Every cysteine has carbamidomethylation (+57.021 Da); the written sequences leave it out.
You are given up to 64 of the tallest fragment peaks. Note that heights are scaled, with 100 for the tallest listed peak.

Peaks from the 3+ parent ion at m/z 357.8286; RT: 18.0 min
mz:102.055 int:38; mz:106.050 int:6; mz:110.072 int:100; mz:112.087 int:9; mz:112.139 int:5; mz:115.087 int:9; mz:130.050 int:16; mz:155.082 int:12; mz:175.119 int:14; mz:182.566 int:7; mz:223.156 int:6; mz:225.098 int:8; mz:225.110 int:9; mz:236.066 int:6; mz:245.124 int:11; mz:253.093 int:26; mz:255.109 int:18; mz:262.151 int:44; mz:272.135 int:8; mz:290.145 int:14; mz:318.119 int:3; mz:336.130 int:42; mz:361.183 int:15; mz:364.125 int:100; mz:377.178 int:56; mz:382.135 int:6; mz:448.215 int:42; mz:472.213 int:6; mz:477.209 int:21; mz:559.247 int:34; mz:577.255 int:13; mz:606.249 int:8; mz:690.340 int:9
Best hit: EDHIEADRS
Match probability: 99%
Modified residues: none
Chemical formula: C42H66N14O19
Calculated monoisotopic mass: 1070.4629 Da
Precursor mass error: +1.0 ppm
Bond coverage: 6 of 8
Source protein: Ribulose bisphosphate carboxylase large chain (cbbL, Q31NB3)
Residues: 348-356
Neutral mass: 1070.464 Da
Cleavage: one end was not made by the enzyme
Order not shown by the fragments: E1-H3
Labelled peaks: 106.050 [y1] | 262.151 [y2] | 377.178 [y3] | 448.215 [y4] | 577.255 [y5] | 690.340 [y6] | 382.135 [b3] | 245.124 [y2-NH3] | 559.247 [y5-H2O] | 364.125 [b3-H2O] | 182.566 [b3-H2O^2] | 477.209 [b4-H2O] | 606.249 [b5-H2O] | 102.055 [a1] | 225.098 [internal-DH-CO] | 253.093 [internal-DH] | 272.135 [internal-DR] | 472.213 [internal-EADR] | 110.072 [imm H] | 112.087 [imm R-NH3]

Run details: The sample comes from Synechococcus elongatus PCC 7942 = FACHB-805. Experimental condition: strain: PCC 7942; material: isolated thylakoid membranes; genotype: wild type; medium: BG11; treatment: growth light (40 µmol photons m-2 s-1); time: 14 days. Peptides were produced with trypsin as the protease. The instrument used was Q Exactive.